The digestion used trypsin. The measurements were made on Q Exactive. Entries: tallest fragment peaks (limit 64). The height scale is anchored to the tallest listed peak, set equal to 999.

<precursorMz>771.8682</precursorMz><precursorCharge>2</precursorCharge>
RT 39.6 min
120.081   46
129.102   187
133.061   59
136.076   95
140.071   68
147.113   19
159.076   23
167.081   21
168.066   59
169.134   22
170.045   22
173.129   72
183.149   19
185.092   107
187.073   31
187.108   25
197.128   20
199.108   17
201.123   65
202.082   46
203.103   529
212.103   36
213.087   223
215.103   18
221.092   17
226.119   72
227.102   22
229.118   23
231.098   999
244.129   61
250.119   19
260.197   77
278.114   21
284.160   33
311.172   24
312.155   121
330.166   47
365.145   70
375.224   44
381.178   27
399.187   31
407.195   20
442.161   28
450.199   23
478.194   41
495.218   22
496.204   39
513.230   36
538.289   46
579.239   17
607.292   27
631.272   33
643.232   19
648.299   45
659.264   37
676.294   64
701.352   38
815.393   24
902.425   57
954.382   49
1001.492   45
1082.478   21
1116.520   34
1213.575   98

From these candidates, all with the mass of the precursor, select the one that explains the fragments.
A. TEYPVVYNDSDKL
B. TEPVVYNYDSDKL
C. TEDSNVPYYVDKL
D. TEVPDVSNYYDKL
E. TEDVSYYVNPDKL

Candidate D: TEVPDVSNYYDKL. Number of matched b and y ions: 3 for A, 4 for B, 3 for C, 12 for D and 3 for E.

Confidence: 0.99
Explained peaks: 260.20: y(2), 375.22: y(3), 538.29: y(4), 701.35: y(5), 815.39: y(6), 902.43: y(7), 1001.49: y(8), 1116.52: y(9), 1213.58: y(10), 607.29: y(10)++, 231.10: b(2), 330.17: b(3), 213.09: b(2)-H2O, 312.16: b(3)-H2O, 203.10: a(2), 169.13: VP-CO internal, 187.11: VS internal, 197.13: VP internal, 201.12: EV-CO internal, 202.08: SN internal, 215.10: DV internal, 229.12: EV internal, 244.13: DK internal, 250.12: NY-CO internal, 278.11: NY internal, 365.15: SNY internal, 399.19: PDVS internal, 407.20: YDK internal, 442.16: YYD internal, 513.23: PDVSN internal, 676.29: PDVSNY internal, 136.08: imm. Y